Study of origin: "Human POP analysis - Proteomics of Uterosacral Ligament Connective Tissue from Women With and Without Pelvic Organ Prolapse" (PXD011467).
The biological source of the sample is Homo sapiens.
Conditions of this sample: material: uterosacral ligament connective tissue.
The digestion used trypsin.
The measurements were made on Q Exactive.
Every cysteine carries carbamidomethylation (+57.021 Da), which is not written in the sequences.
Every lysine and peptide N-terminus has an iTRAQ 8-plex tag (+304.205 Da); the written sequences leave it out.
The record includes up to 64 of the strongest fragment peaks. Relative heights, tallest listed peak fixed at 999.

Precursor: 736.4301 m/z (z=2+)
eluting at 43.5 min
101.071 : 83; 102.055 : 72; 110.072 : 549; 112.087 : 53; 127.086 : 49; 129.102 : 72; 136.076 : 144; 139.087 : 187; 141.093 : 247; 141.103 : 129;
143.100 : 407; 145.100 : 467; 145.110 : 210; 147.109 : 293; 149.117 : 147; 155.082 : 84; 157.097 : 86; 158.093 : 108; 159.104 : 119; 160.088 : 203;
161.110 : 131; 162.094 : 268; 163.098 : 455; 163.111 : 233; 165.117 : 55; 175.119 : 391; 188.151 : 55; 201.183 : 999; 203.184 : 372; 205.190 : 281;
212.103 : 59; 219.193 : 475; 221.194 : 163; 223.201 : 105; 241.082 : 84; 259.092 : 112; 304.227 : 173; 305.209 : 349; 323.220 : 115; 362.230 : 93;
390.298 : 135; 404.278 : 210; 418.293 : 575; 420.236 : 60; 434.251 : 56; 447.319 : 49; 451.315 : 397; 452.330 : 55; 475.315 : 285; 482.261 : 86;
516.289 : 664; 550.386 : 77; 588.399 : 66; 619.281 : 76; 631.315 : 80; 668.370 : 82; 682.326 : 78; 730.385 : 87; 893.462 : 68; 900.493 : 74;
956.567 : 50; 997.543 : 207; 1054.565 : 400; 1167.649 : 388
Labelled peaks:
y1 +R 175.119
y5 516.289
y6 +D 631.315
y7 +V 730.385
y9 +GL 900.493
y10 +P 997.543
y11 +G 1054.565
b1 +L 418.293
b2 +G 475.315
b7 956.567
y1-NH3 158.093
a1 390.298
a2 447.319
internal-GPG 212.103
internal-PGLVD 482.261
Imm-Q 101.071
Imm-R-NH3 112.087
Suggested sequence: LGPGLVDAAQAR
Probability correct: 99%
PTMs: only the fixed ones; Molecular formula: C57[13C]7H110N19[15N]O19; Calculated monoisotopic mass: 1470.8461 Da; Intensity explained: 26%; Backbone bonds with an ion: 7 of 11; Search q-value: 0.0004; Source protein: Amine oxidase [copper-containing] 3 (AOC3, Q16853); Residues: 79-90; Organism: Homo sapiens; Residues the ladder does not order: G4-L5, A8-A11